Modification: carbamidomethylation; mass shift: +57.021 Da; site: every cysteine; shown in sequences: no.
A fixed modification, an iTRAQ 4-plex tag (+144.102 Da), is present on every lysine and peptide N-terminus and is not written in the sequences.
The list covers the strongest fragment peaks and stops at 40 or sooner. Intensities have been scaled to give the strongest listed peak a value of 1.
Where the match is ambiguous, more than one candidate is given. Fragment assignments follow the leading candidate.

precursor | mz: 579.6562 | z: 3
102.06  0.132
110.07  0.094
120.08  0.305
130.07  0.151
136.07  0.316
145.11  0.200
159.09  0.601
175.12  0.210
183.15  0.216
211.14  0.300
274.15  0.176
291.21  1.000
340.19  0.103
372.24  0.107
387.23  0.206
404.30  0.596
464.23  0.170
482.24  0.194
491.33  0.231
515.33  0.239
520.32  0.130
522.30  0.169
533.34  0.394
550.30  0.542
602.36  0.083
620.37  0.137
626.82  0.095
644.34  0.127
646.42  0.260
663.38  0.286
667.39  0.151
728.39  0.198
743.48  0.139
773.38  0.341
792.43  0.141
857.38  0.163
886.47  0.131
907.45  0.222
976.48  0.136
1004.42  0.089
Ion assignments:
291.21  y1
404.30  y2
533.34  y3
646.42  y4
743.48  y5
372.24  y5++
274.15  b1
387.23  b2
550.30  b3
663.38  b4
792.43  b5
907.45  b6
515.33  y3-H2O
976.48  b7-H2O
522.30  a3
183.15  internal PL-CO
211.14  internal PL
340.19  internal PLE
102.06  Imm-E
136.07  Imm-Y
145.11  cleaved tag
Rank 1: ELYLEDSPLELK
Confidence: secure
Modified residues: only the fixed ones
Error: -1.1 ppm
Matched intensity: 62%
Bond coverage: 11 of 11
Neutral mass: 1735.947 Da
Order taken from the database: none

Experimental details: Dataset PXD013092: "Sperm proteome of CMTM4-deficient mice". The sample was obtained from Mus musculus. Recorded for this sample: material: sperm; itraq mix: Cmtm4 knockout and wild type. The sample was digested using trypsin. The spectra were recorded on Q Exactive.